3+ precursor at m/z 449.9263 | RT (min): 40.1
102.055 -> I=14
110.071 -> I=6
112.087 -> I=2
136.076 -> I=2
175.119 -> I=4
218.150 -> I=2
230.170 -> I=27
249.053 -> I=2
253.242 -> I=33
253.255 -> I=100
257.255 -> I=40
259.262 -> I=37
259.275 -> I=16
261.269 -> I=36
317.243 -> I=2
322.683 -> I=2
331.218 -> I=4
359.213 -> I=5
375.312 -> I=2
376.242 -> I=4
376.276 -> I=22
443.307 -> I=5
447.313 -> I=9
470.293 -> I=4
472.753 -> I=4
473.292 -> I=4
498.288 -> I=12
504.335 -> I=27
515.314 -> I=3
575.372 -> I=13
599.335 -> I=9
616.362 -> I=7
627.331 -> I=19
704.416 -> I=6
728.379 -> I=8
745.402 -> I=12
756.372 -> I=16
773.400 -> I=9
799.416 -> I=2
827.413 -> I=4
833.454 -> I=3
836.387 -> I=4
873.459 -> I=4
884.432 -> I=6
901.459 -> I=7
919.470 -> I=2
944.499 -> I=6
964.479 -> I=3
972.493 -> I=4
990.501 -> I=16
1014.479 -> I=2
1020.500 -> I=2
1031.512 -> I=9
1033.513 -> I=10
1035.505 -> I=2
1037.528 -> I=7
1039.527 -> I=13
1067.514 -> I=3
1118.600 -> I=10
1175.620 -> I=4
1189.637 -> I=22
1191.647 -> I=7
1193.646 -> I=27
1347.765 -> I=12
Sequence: (+229.16)-EREEAGAK(+229.16) (confidence 0.99)
Molecular formula: C51[13C]8H100N14[15N]2O19 | Share of listed intensity explained: 35% | Bond coverage: 7 of 7 | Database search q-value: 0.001 | Protein: Bromodomain adjacent to zinc finger domain protein 1A (MGAL_10B042218, A0A8B6GMW3) | Measured neutral mass: 1346.757 Da
Interpreted peaks:
102.055 -> I=14 <imm E>
110.071 -> I=6 <unknown>
112.087 -> I=2 <imm R-NH3>
136.076 -> I=2 <unknown>
175.119 -> I=4 <unknown>
218.150 -> I=2 <unknown>
230.170 -> I=27 <cleaved tag>
249.053 -> I=2 <unknown>
253.242 -> I=33 <unknown>
253.255 -> I=100 <unknown>
257.255 -> I=40 <unknown>
259.262 -> I=37 <unknown>
259.275 -> I=16 <unknown>
261.269 -> I=36 <unknown>
317.243 -> I=2 <unknown>
322.683 -> I=2 <b3++>
331.218 -> I=4 <a1>
359.213 -> I=5 <b1>
375.312 -> I=2 <unknown>
376.242 -> I=4 <unknown>
376.276 -> I=22 <y1>
443.307 -> I=5 <unknown>
447.313 -> I=9 <y2>
470.293 -> I=4 <unknown>
472.753 -> I=4 <unknown>
473.292 -> I=4 <unknown>
498.288 -> I=12 <b2-NH3>
504.335 -> I=27 <y3>
515.314 -> I=3 <b2>
575.372 -> I=13 <y4>
599.335 -> I=9 <unknown>
616.362 -> I=7 <a3>
627.331 -> I=19 <b3-NH3>
704.416 -> I=6 <y5>
728.379 -> I=8 <unknown>
745.402 -> I=12 <a4>
756.372 -> I=16 <b4-NH3>
773.400 -> I=9 <b4>
799.416 -> I=2 <unknown>
827.413 -> I=4 <b5-NH3>
833.454 -> I=3 <y6>
836.387 -> I=4 <unknown>
873.459 -> I=4 <a6>
884.432 -> I=6 <b6-NH3>
901.459 -> I=7 <b6>
919.470 -> I=2 <unknown>
944.499 -> I=6 <a7>
964.479 -> I=3 <unknown>
972.493 -> I=4 <b7>
990.501 -> I=16 <unknown>
1014.479 -> I=2 <unknown>
1020.500 -> I=2 <unknown>
1031.512 -> I=9 <unknown>
1033.513 -> I=10 <unknown>
1035.505 -> I=2 <unknown>
1037.528 -> I=7 <unknown>
1039.527 -> I=13 <unknown>
1067.514 -> I=3 <unknown>
1118.600 -> I=10 <unknown>
1175.620 -> I=4 <unknown>
1189.637 -> I=22 <unknown>
1191.647 -> I=7 <unknown>
1193.646 -> I=27 <unknown>
1347.765 -> I=12 <p>

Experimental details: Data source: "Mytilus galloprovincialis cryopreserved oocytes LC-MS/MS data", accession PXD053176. The sample was sourced from Mytilus galloprovincialis. The sample: material: oocytes; multiplexed conditions: seawater control, DMSO 1.5 M, ethylene glycol 1.5 M, each cryoprotectant with flash freezing or monitored slow freezing; fraction: 1. Peptides were generated by digestion with trypsin. Analysis was carried out on LTQ Orbitrap Elite.